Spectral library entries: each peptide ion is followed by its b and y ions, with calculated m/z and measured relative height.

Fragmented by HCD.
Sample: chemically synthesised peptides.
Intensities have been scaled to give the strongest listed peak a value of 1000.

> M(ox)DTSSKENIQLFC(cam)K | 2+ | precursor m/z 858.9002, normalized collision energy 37
147.113 [230] (y1)
263.070 [530] (b2)
307.143 [1000] (y2)
364.117 [130] (b3)
451.149 [10] (b4)
454.212 [410] (y3)
511.727 [40] (b9^2+)
567.296 [240] (y4)
590.313 [40] (y9^2+)
666.276 [10] (b6)
677.345 [80] (y11^2+)
695.354 [100] (y5)
727.869 [40] (y12^2+)
795.319 [40] (b7)
808.439 [80] (y6)
909.362 [110] (b8)
922.482 [100] (y7)
1022.446 [60] (b9)
1051.524 [140] (y8)
1266.651 [60] (y10)
1353.683 [40] (y11)

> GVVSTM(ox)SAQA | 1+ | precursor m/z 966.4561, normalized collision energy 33
157.097 [494] (b2)
218.114 [879] (y2)
256.166 [1000] (b3)
289.151 [410] (y3)
343.198 [446] (b4)
376.183 [361] (y4)
444.245 [434] (b5)
523.218 [843] (y5)
591.281 [398] (b6)
624.266 [494] (y6)
678.313 [470] (b7)
711.298 [434] (y7)
749.350 [554] (b8)
877.408 [265] (b9)

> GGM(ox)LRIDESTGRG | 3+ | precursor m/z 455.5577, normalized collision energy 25
115.050 [80] (b2)
195.608 [30] (y4^2+)
239.124 [50] (y5^2+)
262.086 [200] (b3)
266.139 [120] (b5^2+)
289.162 [200] (y3)
322.681 [40] (b6^2+)
380.195 [100] (b7^2+)
390.210 [380] (y4)
444.716 [70] (b8^2+)
477.242 [510] (y5)
495.752 [320] (y9^2+)
531.271 [150] (b5)
552.294 [1000] (y10^2+)
606.284 [260] (y6)
625.812 [400] (y11^2+)
644.355 [60] (b6)
721.311 [150] (y7)
759.382 [100] (b7)
834.395 [40] (y8)
888.424 [60] (b8)

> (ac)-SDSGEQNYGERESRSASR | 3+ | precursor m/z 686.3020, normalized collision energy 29
175.119 [259] (y1)
245.077 [37] (b2)
332.109 [148] (b3)
332.180 [1000] (y6^2+)
389.130 [74] (b4)
396.702 [74] (y7^2+)
474.752 [259] (y8^2+)
518.173 [37] (b5)
567.784 [74] (y10^2+)
649.316 [148] (y11^2+)
706.337 [111] (y12^2+)
770.367 [74] (y13^2+)
819.343 [74] (b14^2+)
898.378 [407] (b16^2+)
906.915 [148] (y16^2+)
941.894 [148] (b17^2+)
1394.546 [148] (b12)

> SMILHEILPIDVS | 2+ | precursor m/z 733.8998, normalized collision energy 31
205.118 [171] (y2)
219.080 [53] (b2)
320.145 [26] (y3)
332.164 [39] (b3)
445.248 [13] (b4)
469.262 [26] (b8^2+)
517.789 [158] (b9^2+)
530.282 [290] (y5)
582.307 [132] (b5)
631.844 [13] (b11^2+)
643.366 [39] (y6)
711.349 [355] (b6)
824.433 [619] (b7)
937.518 [1000] (b8)
1034.570 [26] (b9)
1147.654 [53] (b10)
1262.681 [303] (b11)

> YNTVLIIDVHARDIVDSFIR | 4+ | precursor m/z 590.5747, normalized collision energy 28
175.119 [30] (y1)
278.114 [410] (b2)
379.161 [140] (b3)
443.574 [60] (y11^3+)
476.597 [220] (y12^3+)
514.939 [40] (y13^3+)
522.303 [170] (y4)
552.634 [210] (y14^3+)
560.809 [30] (y9^2+)
590.328 [890] (y15^3+)
596.328 [120] (y10^2+)
628.023 [500] (y16^3+)
637.330 [100] (y5)
661.046 [160] (y17^3+)
664.857 [220] (y11^2+)
694.728 [120] (y18^3+)
698.391 [20] (b12^2+)
714.391 [220] (y12^2+)
732.743 [20] (y19^3+)
736.399 [50] (y6)
771.905 [550] (y13^2+)
812.446 [30] (b14^2+)
828.447 [1000] (y14^2+)
849.483 [30] (y7)
884.989 [500] (y15^2+)
941.531 [620] (y16^2+)
991.065 [70] (y17^2+)

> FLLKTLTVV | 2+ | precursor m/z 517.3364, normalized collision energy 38
118.086 [1000] (y1)
217.155 [390] (y2)
261.160 [960] (b2)
318.202 [10] (y3)
374.244 [220] (b3)
387.260 [20] (y7^2+)
502.339 [120] (b4)
603.386 [290] (b5)
660.429 [90] (y6)
716.471 [130] (b6)
773.513 [130] (y7)
817.518 [190] (b7)
916.587 [10] (b8)

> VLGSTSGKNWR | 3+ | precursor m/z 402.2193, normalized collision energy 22
213.160 [70] (b2)
374.198 [10] (y6^2+)
424.722 [30] (y7^2+)
468.238 [30] (y8^2+)
475.241 [10] (y3)
496.749 [1000] (y9^2+)
553.291 [410] (y10^2+)
660.358 [20] (y5)
747.390 [20] (y6)

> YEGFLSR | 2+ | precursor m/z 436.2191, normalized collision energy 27
175.119 [30] (y1)
262.151 [40] (y2)
293.113 [180] (b2)
350.135 [40] (b3)
375.235 [80] (y3)
522.303 [50] (y4)
579.325 [1000] (y5)
708.367 [310] (y6)

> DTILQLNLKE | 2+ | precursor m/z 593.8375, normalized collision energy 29
217.082 [340] (b2)
276.155 [130] (y2)
330.166 [170] (b3)
503.282 [280] (y4)
616.366 [350] (y5)
744.425 [580] (y6)
857.509 [1000] (y7)
911.520 [120] (b8)
970.593 [150] (y8)